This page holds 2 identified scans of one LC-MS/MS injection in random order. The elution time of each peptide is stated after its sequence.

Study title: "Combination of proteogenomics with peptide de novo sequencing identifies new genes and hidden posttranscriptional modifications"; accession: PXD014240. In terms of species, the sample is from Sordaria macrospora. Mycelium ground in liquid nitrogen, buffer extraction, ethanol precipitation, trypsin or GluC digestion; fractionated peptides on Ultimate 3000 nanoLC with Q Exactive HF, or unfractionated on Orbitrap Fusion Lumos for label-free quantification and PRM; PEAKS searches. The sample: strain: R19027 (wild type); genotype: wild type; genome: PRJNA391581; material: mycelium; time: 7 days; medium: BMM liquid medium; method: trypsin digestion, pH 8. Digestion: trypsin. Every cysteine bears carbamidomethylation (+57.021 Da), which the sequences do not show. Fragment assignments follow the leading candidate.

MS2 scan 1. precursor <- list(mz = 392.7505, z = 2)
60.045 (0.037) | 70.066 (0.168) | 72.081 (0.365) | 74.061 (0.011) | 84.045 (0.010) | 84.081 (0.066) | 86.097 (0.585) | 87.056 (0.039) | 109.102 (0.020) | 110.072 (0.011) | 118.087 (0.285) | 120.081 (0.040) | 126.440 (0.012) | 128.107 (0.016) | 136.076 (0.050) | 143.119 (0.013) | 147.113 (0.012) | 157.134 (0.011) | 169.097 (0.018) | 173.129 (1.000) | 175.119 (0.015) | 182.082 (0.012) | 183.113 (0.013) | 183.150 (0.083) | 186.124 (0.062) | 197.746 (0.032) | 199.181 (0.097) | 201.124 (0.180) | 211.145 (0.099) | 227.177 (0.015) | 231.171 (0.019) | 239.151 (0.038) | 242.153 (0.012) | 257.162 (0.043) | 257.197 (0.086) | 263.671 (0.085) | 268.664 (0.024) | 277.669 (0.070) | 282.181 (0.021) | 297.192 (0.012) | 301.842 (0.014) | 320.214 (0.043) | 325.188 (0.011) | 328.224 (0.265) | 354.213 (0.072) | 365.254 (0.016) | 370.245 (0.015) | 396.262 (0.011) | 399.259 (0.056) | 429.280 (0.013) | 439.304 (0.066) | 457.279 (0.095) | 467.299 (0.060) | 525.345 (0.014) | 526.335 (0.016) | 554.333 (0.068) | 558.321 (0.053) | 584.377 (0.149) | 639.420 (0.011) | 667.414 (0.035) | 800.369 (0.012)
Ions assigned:
| m/z | ion |
|---|---|
| 60.045 | a1 |
| 70.066 | Imm-P |
| 72.081 | Imm-V |
| 84.081 | Imm-K-17 |
| 86.097 | Imm-L/I |
| 118.087 | y1 |
| 169.097 | int(AP) |
| 173.129 | a2 |
| 183.113 | b2-18 |
| 183.150 | int(PI-28) |
| 186.124 | int(GK) |
| 201.124 | b2 |
| 211.145 | int(PI) |
| 231.171 | y2 |
| 257.162 | int(GKA) |
| 268.664 | b6-18^2 |
| 277.669 | b6^2 |
| 282.181 | int(API) |
| 297.192 | int(KAP) |
| 328.224 | y3 |
| 354.213 | int(GKAP) |
| 370.245 | int(LGKA) |
| 399.259 | y4 |
| 429.280 | a5 |
| 457.279 | b5 |
| 526.335 | a6 |
| 554.333 | b6 |
| 584.377 | y6 |
| 639.420 | a7 |
| 667.414 | b7 |
Proposed sequence: SLGKAPIV (high, 95%)
Elution time: 26.7 minutes

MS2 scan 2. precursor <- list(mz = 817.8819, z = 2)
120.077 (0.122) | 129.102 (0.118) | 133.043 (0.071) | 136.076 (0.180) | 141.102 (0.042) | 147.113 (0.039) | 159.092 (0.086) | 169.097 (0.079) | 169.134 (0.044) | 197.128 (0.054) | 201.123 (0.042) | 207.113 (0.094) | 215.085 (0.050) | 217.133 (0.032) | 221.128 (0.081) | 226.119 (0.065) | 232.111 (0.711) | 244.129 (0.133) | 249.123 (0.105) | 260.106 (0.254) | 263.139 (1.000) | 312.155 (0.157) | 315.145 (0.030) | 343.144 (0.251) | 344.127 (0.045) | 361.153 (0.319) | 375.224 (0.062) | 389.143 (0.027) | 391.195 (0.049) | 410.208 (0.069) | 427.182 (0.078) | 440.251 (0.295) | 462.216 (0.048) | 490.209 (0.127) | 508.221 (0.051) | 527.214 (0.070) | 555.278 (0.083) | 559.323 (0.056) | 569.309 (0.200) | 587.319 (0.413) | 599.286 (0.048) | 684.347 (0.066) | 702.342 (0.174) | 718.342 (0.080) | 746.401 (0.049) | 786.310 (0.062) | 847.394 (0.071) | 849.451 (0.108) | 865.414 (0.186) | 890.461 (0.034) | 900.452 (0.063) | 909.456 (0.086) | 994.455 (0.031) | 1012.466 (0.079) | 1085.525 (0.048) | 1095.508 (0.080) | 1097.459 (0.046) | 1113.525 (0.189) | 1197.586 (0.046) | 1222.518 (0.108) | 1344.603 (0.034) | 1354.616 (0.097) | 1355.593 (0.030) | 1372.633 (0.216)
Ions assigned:
| m/z | ion |
|---|---|
| 133.043 | a1 |
| 136.076 | Imm-Y |
| 169.134 | int(PV-28) |
| 197.128 | int(PV) |
| 201.123 | int(VT) |
| 221.128 | int(TF-28) |
| 232.111 | a2 |
| 244.129 | int(DK) |
| 249.123 | int(TF) |
| 260.106 | b2 |
| 263.139 | y2 |
| 312.155 | int(DPV) |
| 343.144 | b3-18 |
| 361.153 | b3 |
| 391.195 | int(DKF) |
| 410.208 | y3 |
| 427.182 | int(DPVD) |
| 440.251 | int(PVDK) |
| 490.209 | b4-18 |
| 508.221 | b4 |
| 527.214 | int(TFYD) |
| 587.319 | int(PVDKF) |
| 786.310 | b6 |
| 849.451 | y7 |
| 1097.459 | b9 |
| 1354.616 | b11-18 |
| 1355.593 | b11-17 |
| 1372.633 | b11 |
Proposed sequence: CVTFYDPVDKFPF (very high, 99%)
Elution time: 85.6 minutes